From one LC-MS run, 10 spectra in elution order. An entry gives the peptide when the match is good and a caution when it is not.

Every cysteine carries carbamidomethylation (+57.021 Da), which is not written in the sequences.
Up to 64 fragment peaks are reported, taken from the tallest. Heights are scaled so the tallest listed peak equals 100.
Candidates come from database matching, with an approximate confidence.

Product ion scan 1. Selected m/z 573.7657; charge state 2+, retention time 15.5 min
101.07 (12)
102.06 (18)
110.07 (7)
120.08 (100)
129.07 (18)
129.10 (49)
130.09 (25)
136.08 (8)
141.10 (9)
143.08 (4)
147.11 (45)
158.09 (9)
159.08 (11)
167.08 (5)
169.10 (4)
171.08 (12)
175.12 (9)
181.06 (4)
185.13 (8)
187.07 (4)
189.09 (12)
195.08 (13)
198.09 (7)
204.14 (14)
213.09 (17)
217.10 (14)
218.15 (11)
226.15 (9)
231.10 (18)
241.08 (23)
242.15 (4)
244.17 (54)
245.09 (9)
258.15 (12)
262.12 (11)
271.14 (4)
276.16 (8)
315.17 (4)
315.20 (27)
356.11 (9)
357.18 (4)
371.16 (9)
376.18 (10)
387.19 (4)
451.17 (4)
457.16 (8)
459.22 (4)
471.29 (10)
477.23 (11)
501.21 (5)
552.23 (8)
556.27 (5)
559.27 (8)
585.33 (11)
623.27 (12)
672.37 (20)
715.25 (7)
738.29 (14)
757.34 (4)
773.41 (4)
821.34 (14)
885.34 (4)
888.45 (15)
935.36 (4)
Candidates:
1. EEDTSNGVAPK | very high, 99%
Calculated monoisotopic mass: 1145.5200 Da
Precursor error: -2.8 ppm
Cleavages seen: 8 of 10
Neutral mass: 1145.517 Da
Residues whose order the peaks leave open: G7-V8
Assignments: 102.06 = a1; 129.10 = y1-H2O; 130.09 = y1-NH3; 147.11 = y1; 226.15 = y2-H2O; 231.10 = a2; 241.08 = b2-H2O; 244.17 = y2; 271.14 = int. NGV; 315.20 = y3; 356.11 = b3-H2O; 457.16 = b4-H2O; 471.29 = y5; 585.33 = y6; 672.37 = y7; 715.25 = b7-H2O; 773.41 = y8; 888.45 = y9
Apparently also in the isolation window: FNM(+15.99)DAM(+15.99)EEK [z=2] - 262.12 = b2; 276.16 = y2; 552.23 = y4; 623.27 = y5; 738.29 = y6; 885.34 = y7

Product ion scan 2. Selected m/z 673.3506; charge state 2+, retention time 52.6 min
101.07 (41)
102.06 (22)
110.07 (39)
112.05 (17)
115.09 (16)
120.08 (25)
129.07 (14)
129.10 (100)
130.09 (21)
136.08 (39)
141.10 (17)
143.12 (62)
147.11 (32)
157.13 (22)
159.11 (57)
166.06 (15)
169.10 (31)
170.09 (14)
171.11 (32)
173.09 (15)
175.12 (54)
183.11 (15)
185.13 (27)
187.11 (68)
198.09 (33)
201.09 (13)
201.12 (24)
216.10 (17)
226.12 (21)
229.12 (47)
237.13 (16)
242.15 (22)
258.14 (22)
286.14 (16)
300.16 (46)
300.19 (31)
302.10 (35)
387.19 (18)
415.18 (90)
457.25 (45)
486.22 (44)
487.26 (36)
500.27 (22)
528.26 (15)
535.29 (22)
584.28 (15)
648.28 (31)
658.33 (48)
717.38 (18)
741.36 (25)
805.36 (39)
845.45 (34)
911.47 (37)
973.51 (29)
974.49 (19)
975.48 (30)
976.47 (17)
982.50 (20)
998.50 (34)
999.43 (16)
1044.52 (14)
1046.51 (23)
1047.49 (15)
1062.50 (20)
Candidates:
1. SVLAGIM(+15.99)GNPQSR | high, 90%
Calculated monoisotopic mass: 1344.6820 Da
Precursor error: +3.5 ppm
Cleavages seen: 7 of 12
Neutral mass: 1344.687 Da
Residues whose order the peaks leave open: S1-V2, G5-I6, G8-N9, P10-S12
Assignments: 101.07 = Q immonium; 159.11 = a2; 169.10 = b2-H2O; 175.12 = y1; 187.11 = b2; 242.15 = int. LAG; 300.19 = b3; 487.26 = y4; 584.28 = y5-NH3; 658.33 = y6; 741.36 = y7-CH4SO; 805.36 = y7; 911.47 = y9-CH4SO; 975.48 = y9; 1046.51 = y10

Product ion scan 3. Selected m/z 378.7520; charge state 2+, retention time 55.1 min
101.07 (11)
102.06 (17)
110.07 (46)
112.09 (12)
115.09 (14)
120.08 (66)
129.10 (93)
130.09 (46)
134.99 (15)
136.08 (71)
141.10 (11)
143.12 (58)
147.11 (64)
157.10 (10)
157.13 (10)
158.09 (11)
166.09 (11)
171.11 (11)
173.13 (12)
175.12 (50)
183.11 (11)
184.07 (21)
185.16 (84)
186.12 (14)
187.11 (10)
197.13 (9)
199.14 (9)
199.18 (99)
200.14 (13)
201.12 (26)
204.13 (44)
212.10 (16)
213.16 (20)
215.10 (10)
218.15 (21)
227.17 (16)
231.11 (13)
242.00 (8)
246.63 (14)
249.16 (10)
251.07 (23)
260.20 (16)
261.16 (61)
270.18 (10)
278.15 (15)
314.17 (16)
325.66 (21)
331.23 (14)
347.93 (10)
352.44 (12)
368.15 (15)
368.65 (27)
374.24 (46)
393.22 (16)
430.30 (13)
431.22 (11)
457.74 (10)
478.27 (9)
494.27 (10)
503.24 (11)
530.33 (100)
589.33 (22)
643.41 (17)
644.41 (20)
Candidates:
1. LIGVLGGK | high, 95%
Calculated monoisotopic mass: 755.4905 Da
Precursor error: -1.4 ppm
Cleavages seen: 6 of 7
Neutral mass: 755.489 Da
Residues whose order the peaks leave open: G3-V4
Assignments: 129.10 = y1-H2O; 130.09 = y1-NH3; 147.11 = y1; 186.12 = y2-H2O; 187.11 = y2-NH3; 199.18 = a2; 204.13 = y2; 227.17 = b2; 261.16 = y3; 270.18 = int. IGV; 374.24 = y4; 530.33 = y6; 643.41 = y7

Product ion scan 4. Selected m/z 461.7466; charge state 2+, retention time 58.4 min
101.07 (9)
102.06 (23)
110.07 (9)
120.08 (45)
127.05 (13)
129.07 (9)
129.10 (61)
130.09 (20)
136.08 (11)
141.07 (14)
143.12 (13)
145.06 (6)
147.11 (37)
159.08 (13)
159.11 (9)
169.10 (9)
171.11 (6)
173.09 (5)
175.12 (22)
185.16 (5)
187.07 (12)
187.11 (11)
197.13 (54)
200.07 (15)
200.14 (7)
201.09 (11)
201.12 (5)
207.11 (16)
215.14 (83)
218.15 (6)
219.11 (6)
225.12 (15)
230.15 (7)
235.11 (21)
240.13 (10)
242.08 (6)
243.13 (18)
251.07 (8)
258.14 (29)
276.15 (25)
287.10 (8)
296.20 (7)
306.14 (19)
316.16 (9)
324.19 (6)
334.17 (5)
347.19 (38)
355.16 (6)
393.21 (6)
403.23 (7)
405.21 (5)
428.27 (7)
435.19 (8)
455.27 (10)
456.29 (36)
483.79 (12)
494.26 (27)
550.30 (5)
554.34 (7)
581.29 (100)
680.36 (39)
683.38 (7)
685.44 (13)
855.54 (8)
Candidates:
1. ELVSFAEK | very high, 99%
Calculated monoisotopic mass: 921.4807 Da
Precursor error: -2.3 ppm
Cleavages seen: 6 of 7
Neutral mass: 921.479 Da
Residues whose order the peaks leave open: E1-L2
Assignments: 102.06 = a1; 120.08 = F immonium; 129.10 = y1-H2O; 130.09 = y1-NH3; 147.11 = y1; 159.11 = int. VS-CO; 169.10 = int. VS-H2O; 173.09 = int. AE-CO; 187.11 = int. VS; 201.09 = int. AE; 207.11 = int. SF-CO; 215.14 = a2; 219.11 = int. FA; 225.12 = b2-H2O; 235.11 = int. SF; 243.13 = b2; 258.14 = y2-H2O; 276.15 = y2; 306.14 = int. SFA; 316.16 = int. VSF-H2O; 324.19 = b3-H2O; 334.17 = int. VSF; 347.19 = y3; 405.21 = int. VSFA; 435.19 = int. SFAE; 494.26 = y4; 581.29 = y5; 680.36 = y6

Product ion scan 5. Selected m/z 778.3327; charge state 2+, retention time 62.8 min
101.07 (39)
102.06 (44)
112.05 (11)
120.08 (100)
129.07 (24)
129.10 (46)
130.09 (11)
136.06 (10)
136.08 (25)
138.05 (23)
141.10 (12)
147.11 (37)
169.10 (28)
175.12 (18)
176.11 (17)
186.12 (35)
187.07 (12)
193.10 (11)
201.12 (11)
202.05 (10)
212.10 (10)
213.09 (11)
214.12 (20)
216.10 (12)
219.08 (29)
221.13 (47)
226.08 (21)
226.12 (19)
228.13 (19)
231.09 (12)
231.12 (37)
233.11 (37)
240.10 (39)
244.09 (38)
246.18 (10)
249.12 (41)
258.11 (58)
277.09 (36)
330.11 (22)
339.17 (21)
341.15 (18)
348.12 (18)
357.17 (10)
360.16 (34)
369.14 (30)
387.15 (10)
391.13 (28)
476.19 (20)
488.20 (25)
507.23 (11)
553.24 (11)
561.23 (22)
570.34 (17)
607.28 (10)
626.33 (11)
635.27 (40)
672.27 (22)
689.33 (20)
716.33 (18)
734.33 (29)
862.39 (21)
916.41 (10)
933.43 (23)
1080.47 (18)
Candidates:
1. FTEQEVQAM(+15.99)ENVD | high, 95%
Calculated monoisotopic mass: 1554.6508 Da
Precursor error: +0.0 ppm
Cleavages seen: 7 of 12
Neutral mass: 1554.651 Da
Residues whose order the peaks leave open: F1-T2, E3-E5, E10-N11, V12-D13
Assignments: 101.07 = Q immonium; 102.06 = E immonium; 120.08 = F immonium; 221.13 = a2; 231.12 = b2-H2O; 233.11 = y2; 249.12 = b2; 330.11 = int. AM(+15.99)E-H2O; 339.17 = int. QEV-H2O; 348.12 = int. AM(+15.99)E; 357.17 = int. QEV; 360.16 = b3-H2O; 369.14 = int. EQE-H2O; 387.15 = int. EQE; 391.13 = int. M(+15.99)EN; 635.27 = b5; 716.33 = b6-H2O; 734.33 = b6; 862.39 = b7; 916.41 = b8-NH3; 933.43 = b8; 1080.47 = b9

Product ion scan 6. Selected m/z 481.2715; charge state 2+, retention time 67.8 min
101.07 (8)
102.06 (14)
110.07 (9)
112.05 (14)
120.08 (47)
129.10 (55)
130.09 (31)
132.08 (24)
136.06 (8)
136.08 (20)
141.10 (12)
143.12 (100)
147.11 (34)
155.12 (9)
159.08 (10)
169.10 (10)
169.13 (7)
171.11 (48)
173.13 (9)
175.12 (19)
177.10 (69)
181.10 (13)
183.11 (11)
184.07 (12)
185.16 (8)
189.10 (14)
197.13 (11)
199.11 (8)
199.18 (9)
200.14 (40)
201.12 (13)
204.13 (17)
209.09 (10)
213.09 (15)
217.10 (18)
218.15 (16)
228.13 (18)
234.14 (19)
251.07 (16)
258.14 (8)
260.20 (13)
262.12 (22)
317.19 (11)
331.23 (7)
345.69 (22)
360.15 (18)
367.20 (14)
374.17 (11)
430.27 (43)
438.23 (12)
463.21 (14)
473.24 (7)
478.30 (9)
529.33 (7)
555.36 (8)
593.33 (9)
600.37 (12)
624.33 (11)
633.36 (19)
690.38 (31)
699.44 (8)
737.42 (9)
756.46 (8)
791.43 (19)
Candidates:
1. AVTPDFLAK | very high, 99%
Calculated monoisotopic mass: 960.5280 Da
Precursor error: +0.4 ppm
Cleavages seen: 7 of 8
Neutral mass: 960.528 Da
Residues whose order the peaks leave open: A1-V2
Assignments: 120.08 = F immonium; 129.10 = y1-H2O; 130.09 = y1-NH3; 143.12 = a2; 147.11 = y1; 171.11 = b2; 200.14 = y2-H2O; 201.12 = y2-NH3; 218.15 = y2; 331.23 = y3; 345.69 = y6^2+; 360.15 = int. PDF; 473.24 = int. PDFL; 478.30 = y4; 593.33 = y5; 690.38 = y6; 791.43 = y7

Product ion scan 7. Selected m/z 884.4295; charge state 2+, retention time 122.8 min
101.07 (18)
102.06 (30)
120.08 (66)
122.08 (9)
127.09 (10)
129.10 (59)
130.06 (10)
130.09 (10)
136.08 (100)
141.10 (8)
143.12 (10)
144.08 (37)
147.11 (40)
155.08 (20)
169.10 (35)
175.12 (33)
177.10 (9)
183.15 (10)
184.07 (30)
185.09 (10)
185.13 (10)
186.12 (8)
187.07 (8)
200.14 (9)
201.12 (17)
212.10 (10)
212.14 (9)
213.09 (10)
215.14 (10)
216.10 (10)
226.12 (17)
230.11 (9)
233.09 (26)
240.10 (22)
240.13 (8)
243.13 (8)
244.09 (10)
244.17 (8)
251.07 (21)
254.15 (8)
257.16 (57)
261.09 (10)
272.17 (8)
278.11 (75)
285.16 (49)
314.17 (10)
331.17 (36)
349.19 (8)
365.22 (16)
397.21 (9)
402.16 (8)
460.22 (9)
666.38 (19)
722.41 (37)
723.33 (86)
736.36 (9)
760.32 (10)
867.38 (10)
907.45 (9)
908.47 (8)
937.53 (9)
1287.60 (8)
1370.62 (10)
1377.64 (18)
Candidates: not identified
Neutral mass: 1766.844 Da

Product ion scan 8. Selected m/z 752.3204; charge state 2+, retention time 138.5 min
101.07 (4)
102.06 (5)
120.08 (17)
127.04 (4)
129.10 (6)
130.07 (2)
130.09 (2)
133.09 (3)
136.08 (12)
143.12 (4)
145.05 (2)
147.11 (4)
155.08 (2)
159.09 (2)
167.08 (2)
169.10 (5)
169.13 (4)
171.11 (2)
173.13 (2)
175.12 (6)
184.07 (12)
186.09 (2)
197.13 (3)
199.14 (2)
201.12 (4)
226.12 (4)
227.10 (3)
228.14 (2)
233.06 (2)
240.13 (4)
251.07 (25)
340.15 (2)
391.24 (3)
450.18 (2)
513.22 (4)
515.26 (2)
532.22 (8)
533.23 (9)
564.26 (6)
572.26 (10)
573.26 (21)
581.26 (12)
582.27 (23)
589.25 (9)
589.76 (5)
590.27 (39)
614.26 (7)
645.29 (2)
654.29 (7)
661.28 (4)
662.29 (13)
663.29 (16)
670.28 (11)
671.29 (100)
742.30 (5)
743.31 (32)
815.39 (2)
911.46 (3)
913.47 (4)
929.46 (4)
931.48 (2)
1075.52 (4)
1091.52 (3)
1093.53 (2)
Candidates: no peptide assigned
Neutral mass: 1502.626 Da

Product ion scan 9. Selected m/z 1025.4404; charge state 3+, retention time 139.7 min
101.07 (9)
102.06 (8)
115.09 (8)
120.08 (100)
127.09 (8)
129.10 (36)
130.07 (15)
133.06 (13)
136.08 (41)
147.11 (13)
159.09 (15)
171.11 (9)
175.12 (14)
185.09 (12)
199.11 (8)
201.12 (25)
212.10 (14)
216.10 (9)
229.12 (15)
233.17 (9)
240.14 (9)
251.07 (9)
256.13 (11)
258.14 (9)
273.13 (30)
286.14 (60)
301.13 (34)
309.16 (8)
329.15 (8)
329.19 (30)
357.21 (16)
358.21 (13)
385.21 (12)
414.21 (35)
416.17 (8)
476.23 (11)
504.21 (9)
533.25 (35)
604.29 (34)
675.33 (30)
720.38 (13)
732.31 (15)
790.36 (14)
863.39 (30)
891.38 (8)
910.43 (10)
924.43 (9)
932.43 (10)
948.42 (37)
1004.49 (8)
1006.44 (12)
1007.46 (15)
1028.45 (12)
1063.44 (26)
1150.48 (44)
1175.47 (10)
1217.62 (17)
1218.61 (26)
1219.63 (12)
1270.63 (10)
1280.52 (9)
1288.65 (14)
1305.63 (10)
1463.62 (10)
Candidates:
1. NWLSENDVSFFTGGGPSESDGTDAAGAEEK | high, 90%
Calculated monoisotopic mass: 3073.3061 Da
Precursor error: -2.2 ppm
Cleavages seen: 12 of 29
Neutral mass: 3073.299 Da
Residues whose order the peaks leave open: N1-W2, S4-G15, P16-E18, G21-T22, A27-E29
Assignments: 102.06 = E immonium; 120.08 = F immonium; 129.10 = y1-H2O; 130.07 = y2-NH3^2+; 147.11 = y1; 159.09 = W immonium; 185.09 = int. PS; 201.12 = int. LS; 212.10 = int. GGP; 216.10 = int. TGG; 258.14 = y2-H2O; 273.13 = a2; 301.13 = b2; 414.21 = b3; 416.17 = int. NDVS; 476.23 = y4; 533.25 = y5; 604.29 = y6; 675.33 = y7; 732.31 = y15^2+; 790.36 = y8; 948.42 = y10; 1006.44 = y21-H2O^2+; 1028.45 = b9-NH3; 1063.44 = y11; 1150.48 = y12; 1463.62 = y15

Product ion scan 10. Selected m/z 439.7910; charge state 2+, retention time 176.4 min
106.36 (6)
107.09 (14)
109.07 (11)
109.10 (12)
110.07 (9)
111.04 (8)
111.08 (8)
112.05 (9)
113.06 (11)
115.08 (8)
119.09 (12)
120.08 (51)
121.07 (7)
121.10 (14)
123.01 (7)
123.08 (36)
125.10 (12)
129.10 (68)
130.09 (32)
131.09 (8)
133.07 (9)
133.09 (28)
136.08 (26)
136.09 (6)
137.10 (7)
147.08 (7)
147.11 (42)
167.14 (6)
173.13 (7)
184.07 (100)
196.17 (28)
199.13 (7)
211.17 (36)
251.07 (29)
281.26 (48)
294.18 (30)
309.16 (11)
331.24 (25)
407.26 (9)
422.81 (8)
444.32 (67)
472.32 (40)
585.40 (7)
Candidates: no reliable match
Neutral mass: 877.567 Da

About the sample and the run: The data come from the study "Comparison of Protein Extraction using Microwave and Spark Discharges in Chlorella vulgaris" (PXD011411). The sample derives from Chlorella vulgaris. Protease used: trypsin. Acquisition: HCD on Q Exactive.